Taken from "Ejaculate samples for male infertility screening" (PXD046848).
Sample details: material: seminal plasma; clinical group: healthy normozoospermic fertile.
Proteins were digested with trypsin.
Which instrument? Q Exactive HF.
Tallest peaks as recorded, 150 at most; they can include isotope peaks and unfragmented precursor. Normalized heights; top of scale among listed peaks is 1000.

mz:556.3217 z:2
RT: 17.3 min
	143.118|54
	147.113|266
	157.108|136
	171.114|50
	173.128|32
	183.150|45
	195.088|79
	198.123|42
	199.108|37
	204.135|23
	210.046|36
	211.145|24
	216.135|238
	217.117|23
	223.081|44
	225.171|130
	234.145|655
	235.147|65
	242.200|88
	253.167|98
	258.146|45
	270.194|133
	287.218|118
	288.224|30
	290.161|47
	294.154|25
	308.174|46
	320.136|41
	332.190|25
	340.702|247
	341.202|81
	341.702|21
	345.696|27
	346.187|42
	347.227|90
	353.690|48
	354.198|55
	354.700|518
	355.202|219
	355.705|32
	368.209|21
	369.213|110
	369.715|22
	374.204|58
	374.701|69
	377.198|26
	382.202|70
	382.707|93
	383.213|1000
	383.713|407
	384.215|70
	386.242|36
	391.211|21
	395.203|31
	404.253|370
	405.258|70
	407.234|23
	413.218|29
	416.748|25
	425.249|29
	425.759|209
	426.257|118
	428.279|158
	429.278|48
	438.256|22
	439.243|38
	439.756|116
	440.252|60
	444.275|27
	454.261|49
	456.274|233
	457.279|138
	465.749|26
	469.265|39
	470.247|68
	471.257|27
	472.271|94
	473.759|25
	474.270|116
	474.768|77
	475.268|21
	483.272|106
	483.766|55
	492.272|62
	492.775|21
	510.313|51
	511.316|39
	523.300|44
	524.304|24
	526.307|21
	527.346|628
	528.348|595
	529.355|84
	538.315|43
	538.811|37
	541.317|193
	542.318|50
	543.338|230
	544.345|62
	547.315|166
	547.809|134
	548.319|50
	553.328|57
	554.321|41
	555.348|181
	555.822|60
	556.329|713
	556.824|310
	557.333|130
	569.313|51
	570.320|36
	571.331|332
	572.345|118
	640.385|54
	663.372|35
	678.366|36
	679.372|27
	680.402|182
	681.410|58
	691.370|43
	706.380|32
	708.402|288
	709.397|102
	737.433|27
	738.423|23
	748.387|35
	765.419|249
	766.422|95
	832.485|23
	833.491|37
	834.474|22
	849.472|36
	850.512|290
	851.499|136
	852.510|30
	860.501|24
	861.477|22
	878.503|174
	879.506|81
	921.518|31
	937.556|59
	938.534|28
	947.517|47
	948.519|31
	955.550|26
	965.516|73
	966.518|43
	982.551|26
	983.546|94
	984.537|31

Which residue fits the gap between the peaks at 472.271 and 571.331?
The gap amounts to 99.060; the matching residue is valine (V) at residue mass 99.068.

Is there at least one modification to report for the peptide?
Yes, oxidation on W3.

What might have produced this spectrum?
RLW(ox)VHGLSK
Certainty: fairly high, 90%

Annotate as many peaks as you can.
* 147.113 = y1
* 234.145 = y2
* 347.227 = y3
* 404.253 = y4
* 541.317 = y5
* 640.385 = y6
* 955.550 = y8
* 270.194 = b2
* 472.271 = b3
* 571.331 = b4
* 708.402 = b5
* 354.700 = b5^2
* 765.419 = b6
* 383.213 = b6^2
* 878.503 = b7
* 439.756 = b7^2
* 965.516 = b8
* 483.272 = b8^2
* 216.135 = y2-H2O
* 217.117 = y2-NH3
* 386.242 = y4-H2O
* 523.300 = y5-H2O
* 413.218 = y7-NH3^2
* 469.265 = y8-H2O^2
* 253.167 = b2-NH3
* 454.261 = b3-H2O
* 553.328 = b4-H2O
* 554.321 = b4-NH3
* 691.370 = b5-NH3
* 345.696 = b5-H2O^2
* 346.187 = b5-NH3^2
* 748.387 = b6-NH3
* 374.204 = b6-H2O^2
* 374.701 = b6-NH3^2
* 860.501 = b7-H2O
* 861.477 = b7-NH3
* 947.517 = b8-H2O
* 474.270 = b8-H2O^2
* 242.200 = a2
* 444.275 = a3
* 680.402 = a5
* 850.512 = a7
* 547.315 = prec-H2O^2
* 547.809 = prec-NH3^2
* 143.118 = internal GL-CO
* 171.114 = internal GL
* 195.088 = internal HG
* 258.146 = internal GLS
* 308.174 = internal HGL
* 395.203 = internal HGLS
* 235.147 = y2 13C
* 355.202 = b5^2 13C
* 355.705 = b5^2 13C2
* 383.713 = b6^2 13C
* 384.215 = b6^2 13C2
* 405.258 = y4 13C
* 474.768 = b8-H2O^2 13C
* 475.268 = b8-H2O^2 13C2
* 524.304 = y5-H2O 13C
* 542.318 = y5 13C
* 681.410 = a5 13C
* 766.422 = b6 13C
* 879.506 = b7 13C
* 948.519 = b8-H2O 13C
* 966.518 = b8 13C